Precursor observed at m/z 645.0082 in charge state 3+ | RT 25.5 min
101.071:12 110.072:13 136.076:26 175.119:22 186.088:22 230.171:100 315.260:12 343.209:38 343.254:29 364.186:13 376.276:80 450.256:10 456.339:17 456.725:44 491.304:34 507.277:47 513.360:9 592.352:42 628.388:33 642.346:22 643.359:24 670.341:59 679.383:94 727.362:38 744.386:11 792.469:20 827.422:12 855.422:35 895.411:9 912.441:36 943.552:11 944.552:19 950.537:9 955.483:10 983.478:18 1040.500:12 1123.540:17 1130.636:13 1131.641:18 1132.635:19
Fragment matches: y1+ 376.28; y2+ 491.30; y3+ 592.35; y4+ 679.38; y5+ 792.47; y7+ 950.54; b2+ 450.26; b3+ 507.28; b4+ 670.34; b5+ 727.36; b6+ 855.42; b7+ 912.44; b8+ 983.48; b9+ 1040.50; b7-NH3+ 895.41; b10-H2O+ 1123.54; a4+ 642.35; a6+ 827.42; a8+ 955.48; int(GQ) 186.09; imm. Q 101.07; imm. Y 136.08; tag ion 230.17
Potential peptides:
1. (tmt)-GYGYGQGAGTLSTDK(tmt), probability 0.99
Modified residues: a TMT 6/10/11-plex tag on the N-terminus and a TMT 6/10/11-plex tag on K15; Formula: C79[13C]8H135N19[15N]2O28; Error: +1.7 ppm; Backbone bonds with an ion: 13 of 14; Protein match: Cysteine and glycine-rich protein 1 (CSRP1, P21291); Precursor neutral mass: 1932.003 Da

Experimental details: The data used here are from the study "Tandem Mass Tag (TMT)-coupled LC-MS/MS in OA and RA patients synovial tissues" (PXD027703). Taxon: Homo sapiens. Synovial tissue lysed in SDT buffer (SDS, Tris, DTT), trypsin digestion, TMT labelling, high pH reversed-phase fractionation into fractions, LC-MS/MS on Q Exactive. Recorded for this sample: run type: fraction series; material: synovial tissue; mixed groups: rheumatoid arthritis pools and osteoarthritis pools; extract: high pH reversed-phase peptide fraction. Protease: trypsin. Instrument used: Q Exactive. Fragmentation used: HCD.